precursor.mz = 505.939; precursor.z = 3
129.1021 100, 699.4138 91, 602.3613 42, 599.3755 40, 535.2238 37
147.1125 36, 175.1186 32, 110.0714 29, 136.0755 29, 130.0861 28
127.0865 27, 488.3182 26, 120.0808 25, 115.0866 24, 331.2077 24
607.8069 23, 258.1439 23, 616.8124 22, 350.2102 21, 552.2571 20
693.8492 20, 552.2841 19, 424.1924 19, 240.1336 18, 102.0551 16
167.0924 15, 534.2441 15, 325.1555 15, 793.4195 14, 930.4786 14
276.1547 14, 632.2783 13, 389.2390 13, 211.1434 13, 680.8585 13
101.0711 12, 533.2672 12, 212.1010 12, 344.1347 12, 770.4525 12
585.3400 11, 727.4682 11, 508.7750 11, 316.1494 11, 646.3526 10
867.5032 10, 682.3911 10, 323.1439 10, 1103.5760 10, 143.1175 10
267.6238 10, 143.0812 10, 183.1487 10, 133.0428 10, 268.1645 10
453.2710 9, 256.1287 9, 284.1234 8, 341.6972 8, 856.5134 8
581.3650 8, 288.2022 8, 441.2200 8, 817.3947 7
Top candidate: QTH[+57.0215]QPPAPNSLIR (60%); else [+57.0215]-QTHQPPAPNSLIR (15%); else another sequence or form (25%)
The site of the modification is ambiguous.
Neutral mass: 1514.795 Da
Ion assignments under the best match:
129.1021 100 [unknown], 699.4138 91 [y6], 602.3613 42 [y5], 599.3755 40 [unknown], 535.2238 37 [b4-17]
147.1125 36 [unknown], 175.1186 32 [y1], 110.0714 29 [H immonium], 136.0755 29 [unknown], 130.0861 28 [unknown]
127.0865 27 [unknown], 488.3182 26 [y4], 120.0808 25 [unknown], 115.0866 24 [unknown], 331.2077 24 [unknown]
607.8069 23 [unknown], 258.1439 23 [unknown], 616.8124 22 [unknown], 350.2102 21 [y6^2], 552.2571 20 [b4]
693.8492 20 [unknown], 552.2841 19 [unknown], 424.1924 19 [b3], 240.1336 18 [unknown], 102.0551 16 [unknown]
167.0924 15 [unknown], 534.2441 15 [b4-18], 325.1555 15 [b5^2], 793.4195 14 [unknown], 930.4786 14 [unknown]
276.1547 14 [unknown], 632.2783 13 [b5-17], 389.2390 13 [unknown], 211.1434 13 [unknown], 680.8585 13 [unknown]
101.0711 12 [a1], 533.2672 12 [unknown], 212.1010 12 [b2-18], 344.1347 12 [unknown], 770.4525 12 [y7]
585.3400 11 [y5-17], 727.4682 11 [unknown], 508.7750 11 [unknown], 316.1494 11 [b5-18^2], 646.3526 10 [unknown]
867.5032 10 [y8], 682.3911 10 [y6-17], 323.1439 10 [unknown], 1103.5760 10 [unknown], 143.1175 10 [unknown]
267.6238 10 [b4-18^2], 143.0812 10 [unknown], 183.1487 10 [unknown], 133.0428 10 [unknown], 268.1645 10 [unknown]
453.2710 9 [unknown], 256.1287 9 [unknown], 284.1234 8 [unknown], 341.6972 8 [y6-17^2], 856.5134 8 [unknown]
581.3650 8 [unknown], 288.2022 8 [y2], 441.2200 8 [unknown], 817.3947 7 [b7]

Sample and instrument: Sampled organism(s): Homo sapiens. Digestion was done with trypsin. Fragmentation was carried out by HCD, with Q Exactive as the instrument.